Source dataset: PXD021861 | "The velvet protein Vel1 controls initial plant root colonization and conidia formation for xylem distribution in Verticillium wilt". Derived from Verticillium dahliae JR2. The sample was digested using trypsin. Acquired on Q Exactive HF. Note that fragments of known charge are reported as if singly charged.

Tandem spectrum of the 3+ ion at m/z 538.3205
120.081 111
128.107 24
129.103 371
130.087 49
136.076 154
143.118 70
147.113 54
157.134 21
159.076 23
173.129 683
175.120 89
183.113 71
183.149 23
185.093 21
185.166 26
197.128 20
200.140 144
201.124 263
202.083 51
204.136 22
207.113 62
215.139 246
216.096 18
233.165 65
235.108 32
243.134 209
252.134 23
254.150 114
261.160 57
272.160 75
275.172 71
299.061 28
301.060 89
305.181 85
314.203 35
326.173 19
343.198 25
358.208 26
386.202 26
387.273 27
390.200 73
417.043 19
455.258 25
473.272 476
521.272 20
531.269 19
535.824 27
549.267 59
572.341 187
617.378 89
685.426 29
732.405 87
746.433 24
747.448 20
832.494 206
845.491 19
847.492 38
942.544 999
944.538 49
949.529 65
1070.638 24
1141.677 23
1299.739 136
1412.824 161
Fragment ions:
m/z 159.076: internal SA
m/z 173.129: a(2)
m/z 175.120: y(1)
m/z 183.113: b(2)-H2O
m/z 200.140: internal AK
m/z 201.124: b(2)
m/z 254.150: internal LSA-H2O
m/z 272.160: internal LSA
m/z 314.203: b(3)
m/z 326.173: internal PID
m/z 343.198: internal LSAA
m/z 358.208: internal SAAK
m/z 387.273: y(3)
m/z 535.824: y(9)++
m/z 617.378: y(5)
m/z 732.405: y(6)
m/z 747.448: y(14)-H2O++
m/z 845.491: y(7)
m/z 942.544: y(8)
m/z 1070.638: y(9)
m/z 1141.677: y(10)
m/z 1299.739: y(12)
m/z 1412.824: y(13)
Suggested sequence: TVLSAAKPIDMVIVR (99%)
Modified residues: none | Formula: C72H129N19O20S | Error: +0.9 ppm | Matched intensity: 49% | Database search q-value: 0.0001 | From protein: homoisocitrate dehydrogenase (BJF96_g1131, A0A2J8D203) | Position in protein: 110-124 | Protein's organism: Verticillium dahliae | Neutral mass: 1611.940 Da